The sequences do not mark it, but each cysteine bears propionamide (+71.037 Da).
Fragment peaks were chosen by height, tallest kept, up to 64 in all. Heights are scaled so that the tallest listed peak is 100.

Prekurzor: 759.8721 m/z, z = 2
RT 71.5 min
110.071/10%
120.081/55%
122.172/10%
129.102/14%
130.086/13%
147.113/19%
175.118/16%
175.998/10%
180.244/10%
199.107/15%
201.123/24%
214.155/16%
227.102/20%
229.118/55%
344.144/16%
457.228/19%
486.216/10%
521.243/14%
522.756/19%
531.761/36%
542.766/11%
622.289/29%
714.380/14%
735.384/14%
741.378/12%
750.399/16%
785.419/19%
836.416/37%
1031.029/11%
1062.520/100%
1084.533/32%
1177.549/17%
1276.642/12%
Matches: {"LDIDPETITW[Dioxidation]QR": "85%", "anything else": "15%"}
Mods: dioxidation on W10; Molecular formula: C66H103N17O24; Calculated monoisotopic mass: 1517.7362 Da; Share of listed intensity explained: 59%; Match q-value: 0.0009; Protein match: C-1-tetrahydrofolate synthase, cytoplasmic (MTHFD1, A4FUD0); Protein positions: 521-532; Organism: Bos taurus
Fragment ions: 1062.520 is y8 | 229.118 is b2 | 836.416 is y6 | 531.761 is y8 2+ | 622.289 is y4 | 201.123 is a2 | 227.102 is PE internal | 522.756 is y8-H2O 2+ | 457.228 is b4 | 1177.549 is y9 | 175.118 is y1 | 344.144 is DID internal | 199.107 is PE-CO internal | 521.243 is y3 | 735.384 is y5

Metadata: Sample: Bos taurus. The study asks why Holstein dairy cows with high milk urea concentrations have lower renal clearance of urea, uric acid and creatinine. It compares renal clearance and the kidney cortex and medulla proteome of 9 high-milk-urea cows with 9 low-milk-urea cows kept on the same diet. Experimental condition: strain: German Holstein; material: kidney cortex and medulla; medium: total mixed ration, 15% crude protein. Enzyme: trypsin. The experiment used Q Exactive HF as its mass spectrometer.